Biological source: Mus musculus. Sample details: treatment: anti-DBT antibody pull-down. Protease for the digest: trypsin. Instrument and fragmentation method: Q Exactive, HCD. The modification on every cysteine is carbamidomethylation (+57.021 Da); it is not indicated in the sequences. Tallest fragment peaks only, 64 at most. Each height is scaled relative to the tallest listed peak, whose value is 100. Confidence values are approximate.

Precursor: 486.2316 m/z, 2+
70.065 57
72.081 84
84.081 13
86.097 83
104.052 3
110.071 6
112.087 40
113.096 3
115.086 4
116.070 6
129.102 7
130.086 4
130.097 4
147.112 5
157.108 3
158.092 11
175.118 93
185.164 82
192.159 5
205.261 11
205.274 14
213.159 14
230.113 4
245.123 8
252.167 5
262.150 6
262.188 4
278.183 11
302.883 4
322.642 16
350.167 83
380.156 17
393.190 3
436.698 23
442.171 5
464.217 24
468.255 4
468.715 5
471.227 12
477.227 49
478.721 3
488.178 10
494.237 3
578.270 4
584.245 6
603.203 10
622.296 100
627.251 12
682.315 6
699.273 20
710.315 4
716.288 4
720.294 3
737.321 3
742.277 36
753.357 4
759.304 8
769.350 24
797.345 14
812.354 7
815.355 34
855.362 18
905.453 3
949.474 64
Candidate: VIDGATMSR + a sodium ion in place of a proton (+21.982 Da) (site open)
Confidence: fairly high, 90%
Fragment annotation: Imm-V (72.081); Imm-L/I (86.097); Imm-M (104.052); Imm-R-NH3 (112.087); y1-H2O (157.108); y1-NH3 (158.092); y1 (175.118); a2 (185.164); b2 (213.159); internal-GAT (230.113); y2-NH3 (245.123); y2 (262.150); b3 (350.167); y7++ (380.156); y3 (393.190); y8++ (436.698); prec-H2O++ (477.227); y4 (494.237); y6 (622.296); a7 (682.315); b7 (710.315); y7-NH3 (742.277); y7 (759.304); a8 (769.350); b8 (797.345); y8-NH3 (855.362)